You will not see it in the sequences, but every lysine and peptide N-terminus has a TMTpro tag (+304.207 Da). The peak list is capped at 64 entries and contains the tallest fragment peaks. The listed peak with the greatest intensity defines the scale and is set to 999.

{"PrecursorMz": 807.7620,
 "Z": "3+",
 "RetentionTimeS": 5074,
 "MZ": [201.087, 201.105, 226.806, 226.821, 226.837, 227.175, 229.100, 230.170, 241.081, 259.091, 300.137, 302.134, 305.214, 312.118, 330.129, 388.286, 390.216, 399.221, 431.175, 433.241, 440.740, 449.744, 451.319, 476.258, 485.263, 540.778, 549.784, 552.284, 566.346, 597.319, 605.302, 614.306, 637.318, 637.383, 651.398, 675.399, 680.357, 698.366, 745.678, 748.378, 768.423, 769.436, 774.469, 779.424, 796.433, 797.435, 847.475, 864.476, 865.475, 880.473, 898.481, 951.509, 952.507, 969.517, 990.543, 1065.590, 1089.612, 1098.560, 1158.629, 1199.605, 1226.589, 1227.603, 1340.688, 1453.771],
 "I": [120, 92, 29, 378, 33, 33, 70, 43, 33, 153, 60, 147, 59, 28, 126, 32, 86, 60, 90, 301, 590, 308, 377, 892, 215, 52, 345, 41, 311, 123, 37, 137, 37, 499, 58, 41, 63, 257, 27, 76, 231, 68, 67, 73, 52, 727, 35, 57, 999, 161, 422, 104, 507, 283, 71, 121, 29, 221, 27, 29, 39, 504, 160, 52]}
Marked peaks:
451.319: y1 +K
566.346: y2 +D
637.383: y3 +A
597.319: b2 +YE
698.366: b3 +T
797.435: b4 +V
898.481: b5 +T
969.517: b6 +A
1098.560: b7 +E
1227.603: b8 +E
1340.688: b9 +L
1453.771: b10 +L
680.357: b3-H2O
779.424: b4-H2O
880.473: b5-H2O
951.509: b6-H2O
769.436: a4
1199.605: a8
302.134: int TAE
312.118: int AEE-H2O
330.129: int AEE
431.175: int TAEE
485.263: int EELL
305.214: whole tag
Peptide candidates:
* YETVTAEELLSPM[Oxidation]ADK (near certain)
PTMs: oxidation on M13 | Formula: C94[13C]14H175N19[15N]4O36S | Monoisotopic mass: 2420.2642 Da | Matched intensity: 44% | Bonds covered: 12 of 15 | Measured neutral mass: 2420.264 Da

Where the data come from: Digestion enzyme: trypsin. The mass spectrometer was Orbitrap Fusion Lumos.